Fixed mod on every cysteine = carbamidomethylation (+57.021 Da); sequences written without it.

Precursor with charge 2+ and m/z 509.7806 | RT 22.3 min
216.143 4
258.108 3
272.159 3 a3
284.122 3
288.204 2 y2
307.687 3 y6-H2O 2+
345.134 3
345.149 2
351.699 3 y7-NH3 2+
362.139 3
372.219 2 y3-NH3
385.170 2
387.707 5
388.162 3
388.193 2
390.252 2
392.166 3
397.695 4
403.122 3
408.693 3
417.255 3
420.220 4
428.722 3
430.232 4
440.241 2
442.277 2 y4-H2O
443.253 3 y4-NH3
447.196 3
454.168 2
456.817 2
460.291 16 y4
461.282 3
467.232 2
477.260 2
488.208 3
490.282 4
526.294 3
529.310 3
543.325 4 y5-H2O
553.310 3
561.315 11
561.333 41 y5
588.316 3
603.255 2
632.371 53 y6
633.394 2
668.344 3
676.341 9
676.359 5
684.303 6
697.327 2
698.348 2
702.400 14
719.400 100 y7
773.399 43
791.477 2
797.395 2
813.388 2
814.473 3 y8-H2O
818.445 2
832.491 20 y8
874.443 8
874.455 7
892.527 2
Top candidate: GEISATATLR, 0.99
Chemical formula: C42H75N13O16
Calculated monoisotopic mass: 1017.5455 Da
Error: +1.2 ppm
Explained intensity: 54%
Backbone bonds with an ion: 6 of 9
Neutral mass: 1017.547 Da
Specificity: one end was not made by the enzyme
Residues whose order the peaks leave open: G1-E2, A7-T8, L9-R10

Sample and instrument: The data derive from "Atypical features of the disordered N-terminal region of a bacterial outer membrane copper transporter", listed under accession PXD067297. Biological source: Caulobacter vibrioides NA1000. Recorded for this sample: strain: NA1000; medium: PYE. Digest: trypsin. Spectrometer: timsTOF Pro.